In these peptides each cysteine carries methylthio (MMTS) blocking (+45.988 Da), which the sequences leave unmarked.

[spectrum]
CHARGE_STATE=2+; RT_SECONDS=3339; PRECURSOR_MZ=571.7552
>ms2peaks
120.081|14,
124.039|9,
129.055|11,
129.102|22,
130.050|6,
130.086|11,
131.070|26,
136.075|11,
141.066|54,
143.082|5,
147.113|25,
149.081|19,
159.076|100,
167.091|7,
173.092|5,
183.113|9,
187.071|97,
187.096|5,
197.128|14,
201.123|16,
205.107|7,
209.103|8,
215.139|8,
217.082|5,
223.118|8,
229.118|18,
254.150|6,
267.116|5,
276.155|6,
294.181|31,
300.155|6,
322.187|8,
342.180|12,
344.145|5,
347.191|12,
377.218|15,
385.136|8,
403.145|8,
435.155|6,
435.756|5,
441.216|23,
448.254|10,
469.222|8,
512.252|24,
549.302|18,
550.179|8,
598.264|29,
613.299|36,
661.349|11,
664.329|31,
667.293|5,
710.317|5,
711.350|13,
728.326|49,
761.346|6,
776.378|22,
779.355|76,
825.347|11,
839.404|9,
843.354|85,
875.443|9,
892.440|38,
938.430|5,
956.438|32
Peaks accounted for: 147.113: y1 +K | 294.181: y2 +F | 441.216: y3 +M(ox) | 512.252: y4 +A | 613.299: y5 +T | 728.326: y6 +D | 843.354: y7 +D | 956.438: y8 +L | 187.071: b2 +GE | 300.155: b3 +L | 129.102: y1-H2O | 130.086: y1-NH3 | 377.218: y3-CH4SO | 448.254: y4-CH4SO | 549.302: y5-CH4SO | 664.329: y6-CH4SO | 710.317: y6-H2O | 779.355: y7-CH4SO | 825.347: y7-H2O | 892.440: y8-CH4SO | 938.430: y8-H2O | 159.076: a2 | 173.092: internal TA | 201.123: internal LD-CO | 217.082: internal DT | 229.118: internal LD | 344.145: internal LDD | 403.145: internal DDTA | 435.155: internal DTAM(ox) | 120.081: immonium F
Possible peptides:
  GELDDTAM(ox)FK - 0.99
Molecular formula: C48H75N11O19S
Backbone bonds with an ion: 8 of 9
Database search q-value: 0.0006
Species: Marchantia polymorpha
Observed mass: 1141.496 Da
Order not fixed by the main ion series: G1-E2

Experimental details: Taxonomy: Marchantia polymorpha. The digestion used trypsin. Spectra from Orbitrap Exploris 480, fragmentation method HCD.